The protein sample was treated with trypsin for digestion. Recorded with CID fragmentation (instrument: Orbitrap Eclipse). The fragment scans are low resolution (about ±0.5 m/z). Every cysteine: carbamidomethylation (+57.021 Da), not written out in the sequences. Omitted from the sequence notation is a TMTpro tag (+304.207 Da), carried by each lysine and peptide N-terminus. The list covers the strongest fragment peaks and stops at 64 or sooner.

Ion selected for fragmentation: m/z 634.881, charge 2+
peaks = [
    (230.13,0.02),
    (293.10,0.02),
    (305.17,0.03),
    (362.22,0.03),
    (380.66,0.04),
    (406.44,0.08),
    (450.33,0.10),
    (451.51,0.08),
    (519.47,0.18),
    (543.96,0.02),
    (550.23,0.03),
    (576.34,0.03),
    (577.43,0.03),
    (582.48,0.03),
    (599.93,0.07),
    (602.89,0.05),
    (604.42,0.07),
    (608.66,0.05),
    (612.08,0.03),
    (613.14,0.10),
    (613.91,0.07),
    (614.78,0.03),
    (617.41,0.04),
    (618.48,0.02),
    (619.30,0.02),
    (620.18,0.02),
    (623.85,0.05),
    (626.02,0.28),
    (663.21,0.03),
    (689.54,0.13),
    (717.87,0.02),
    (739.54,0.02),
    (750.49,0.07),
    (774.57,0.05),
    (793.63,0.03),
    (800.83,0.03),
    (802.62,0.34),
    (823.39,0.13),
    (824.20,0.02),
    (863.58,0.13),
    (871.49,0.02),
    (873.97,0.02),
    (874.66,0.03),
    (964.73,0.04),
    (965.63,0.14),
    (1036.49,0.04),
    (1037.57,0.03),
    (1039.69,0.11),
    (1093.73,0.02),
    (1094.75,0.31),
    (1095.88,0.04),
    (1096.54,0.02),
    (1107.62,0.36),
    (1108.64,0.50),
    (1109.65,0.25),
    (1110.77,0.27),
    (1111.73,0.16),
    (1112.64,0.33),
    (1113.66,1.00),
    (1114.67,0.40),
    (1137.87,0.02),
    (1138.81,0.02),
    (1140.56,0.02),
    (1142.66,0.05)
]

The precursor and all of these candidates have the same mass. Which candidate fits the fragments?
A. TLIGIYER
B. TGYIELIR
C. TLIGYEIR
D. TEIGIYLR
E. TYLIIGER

A: TLIGIYER.

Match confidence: confident
Assignments:
406.44,b1
450.33,y3-17
519.47,b2
604.42,a3
626.02,parent-18^2
689.54,b4
750.49,y6
774.57,a5
802.62,b5
863.58,y7
965.63,b6
1094.75,b7
1095.88,b7+i